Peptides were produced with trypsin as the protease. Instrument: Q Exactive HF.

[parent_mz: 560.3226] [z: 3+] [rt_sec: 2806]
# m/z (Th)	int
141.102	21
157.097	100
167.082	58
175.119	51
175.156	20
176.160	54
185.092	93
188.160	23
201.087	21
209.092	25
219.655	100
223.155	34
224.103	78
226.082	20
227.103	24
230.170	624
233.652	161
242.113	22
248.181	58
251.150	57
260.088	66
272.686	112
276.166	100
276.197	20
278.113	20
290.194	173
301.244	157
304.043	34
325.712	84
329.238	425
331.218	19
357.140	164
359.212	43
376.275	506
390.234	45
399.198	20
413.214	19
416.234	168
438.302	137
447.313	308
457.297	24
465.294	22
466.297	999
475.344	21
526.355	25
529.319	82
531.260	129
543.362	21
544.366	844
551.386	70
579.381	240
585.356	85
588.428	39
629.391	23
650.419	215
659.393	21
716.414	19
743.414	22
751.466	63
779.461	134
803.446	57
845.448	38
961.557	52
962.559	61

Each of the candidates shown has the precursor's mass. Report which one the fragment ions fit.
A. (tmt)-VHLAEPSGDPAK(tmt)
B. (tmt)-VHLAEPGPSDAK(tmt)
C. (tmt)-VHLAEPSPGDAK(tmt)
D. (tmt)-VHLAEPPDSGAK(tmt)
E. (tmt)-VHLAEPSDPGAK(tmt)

Pick A, (tmt)-VHLAEPSGDPAK(tmt).

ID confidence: 99%
Peak labels:
466.297 b2
544.366 y3
230.170 cleaved tag
376.275 y1
329.238 b1
447.313 y2
579.381 b3
650.419 b4
290.194 b3++
357.140 int PSGD
233.652 b2++
301.244 a1
438.302 a2
779.461 b5
272.686 y3++
157.097 int PS-CO
185.092 int PS
325.712 b4++
224.103 int PSG-H2O
551.386 a3
260.088 int SGD
751.466 a5
167.082 int PS-H2O
251.150 int HL
803.446 y6
390.234 b5++
223.155 int HL-CO
209.092 int EP-H2O
526.355 y3-H2O
227.103 int EP
242.113 int PSG
201.087 int AE
659.393 y4
716.414 y5